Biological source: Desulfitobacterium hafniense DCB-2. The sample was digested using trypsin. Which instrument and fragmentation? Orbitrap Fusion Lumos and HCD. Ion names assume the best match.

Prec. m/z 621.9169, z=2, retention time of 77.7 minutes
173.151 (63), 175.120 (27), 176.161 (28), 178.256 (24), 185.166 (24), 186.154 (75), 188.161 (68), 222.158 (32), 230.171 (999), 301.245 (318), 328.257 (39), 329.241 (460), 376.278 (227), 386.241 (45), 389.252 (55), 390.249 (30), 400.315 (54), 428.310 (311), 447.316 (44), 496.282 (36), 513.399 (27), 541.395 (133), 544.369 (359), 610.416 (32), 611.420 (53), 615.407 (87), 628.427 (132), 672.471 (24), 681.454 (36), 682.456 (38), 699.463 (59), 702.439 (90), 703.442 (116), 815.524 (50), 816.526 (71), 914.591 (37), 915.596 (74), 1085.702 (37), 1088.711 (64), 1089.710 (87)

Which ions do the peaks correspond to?
376.278 y1
447.316 y2
544.369 y3
615.407 y4
702.439 y5
815.524 y6
914.591 y7
329.241 b1
428.310 b2
541.395 b3
628.427 b4
699.463 b5
610.416 b4-H2O
681.454 b5-H2O
301.245 a1
400.315 a2
513.399 a3
230.171 intact tag

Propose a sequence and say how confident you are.
(+229.16)-VVISAPAK(+229.16)
Certainty: confident

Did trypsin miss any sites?
Count: 0.

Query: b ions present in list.
b1, b2, b3, b4 and b5.

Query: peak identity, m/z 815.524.
m/z 815.524 is identified as y6, representing the last 6 residues (ISAPAK), charge 1+.

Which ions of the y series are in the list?
y1, y2, y3, y4, y5, y6 and y7.